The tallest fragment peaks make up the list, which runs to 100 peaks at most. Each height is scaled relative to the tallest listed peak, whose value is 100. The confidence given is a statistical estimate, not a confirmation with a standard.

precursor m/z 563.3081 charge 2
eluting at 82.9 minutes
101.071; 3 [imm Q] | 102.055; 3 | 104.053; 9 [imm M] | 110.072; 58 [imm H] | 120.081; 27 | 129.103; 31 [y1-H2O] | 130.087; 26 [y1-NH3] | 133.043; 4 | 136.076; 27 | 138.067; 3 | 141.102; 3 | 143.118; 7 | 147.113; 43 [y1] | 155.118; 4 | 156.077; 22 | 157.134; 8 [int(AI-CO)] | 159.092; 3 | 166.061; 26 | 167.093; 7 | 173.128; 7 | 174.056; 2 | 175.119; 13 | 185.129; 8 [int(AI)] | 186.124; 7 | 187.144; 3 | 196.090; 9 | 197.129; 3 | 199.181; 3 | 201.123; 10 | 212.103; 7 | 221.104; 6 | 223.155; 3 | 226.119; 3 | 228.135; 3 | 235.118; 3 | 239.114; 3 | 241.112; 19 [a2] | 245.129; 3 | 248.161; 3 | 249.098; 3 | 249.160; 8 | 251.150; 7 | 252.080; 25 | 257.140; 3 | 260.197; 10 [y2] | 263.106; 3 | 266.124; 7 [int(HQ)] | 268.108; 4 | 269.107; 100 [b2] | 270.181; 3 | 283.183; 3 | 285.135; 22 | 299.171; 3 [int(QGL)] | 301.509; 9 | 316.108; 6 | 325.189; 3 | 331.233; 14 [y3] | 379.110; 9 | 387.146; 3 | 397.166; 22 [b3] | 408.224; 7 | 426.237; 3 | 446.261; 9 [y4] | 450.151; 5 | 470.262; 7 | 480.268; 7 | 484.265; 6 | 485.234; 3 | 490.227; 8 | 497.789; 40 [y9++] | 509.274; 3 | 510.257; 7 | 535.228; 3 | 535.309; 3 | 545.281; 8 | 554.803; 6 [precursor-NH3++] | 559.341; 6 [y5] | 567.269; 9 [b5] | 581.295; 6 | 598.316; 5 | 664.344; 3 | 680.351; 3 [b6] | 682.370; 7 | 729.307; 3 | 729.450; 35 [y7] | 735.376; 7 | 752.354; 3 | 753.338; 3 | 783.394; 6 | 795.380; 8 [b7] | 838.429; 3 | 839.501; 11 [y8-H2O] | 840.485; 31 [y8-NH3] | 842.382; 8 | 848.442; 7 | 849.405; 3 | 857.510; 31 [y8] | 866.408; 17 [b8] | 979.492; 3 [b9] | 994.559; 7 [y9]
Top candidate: MHQGLIDAIK (99%)
PTMs: none
Calculated mass: 1124.6012 Da
Bonds covered: 8 of 9
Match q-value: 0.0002
Source protein: Torsin family 1 member B (TOR1B, A0A1L1RTK2)
Residues: 248-257
Measured neutral mass: 1124.602 Da
Order not shown by the fragments: G4-L5

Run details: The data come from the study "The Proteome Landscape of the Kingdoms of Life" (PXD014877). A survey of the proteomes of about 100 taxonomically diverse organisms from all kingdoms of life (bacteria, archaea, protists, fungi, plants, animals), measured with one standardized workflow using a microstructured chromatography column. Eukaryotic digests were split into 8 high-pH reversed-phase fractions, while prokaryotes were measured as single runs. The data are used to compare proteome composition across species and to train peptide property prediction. Sample conditions: organism: Gallus gallus; fraction: high-pH fraction 7. Peptides were produced with trypsin as the protease. Fragmentation by HCD; spectra measured on Q Exactive.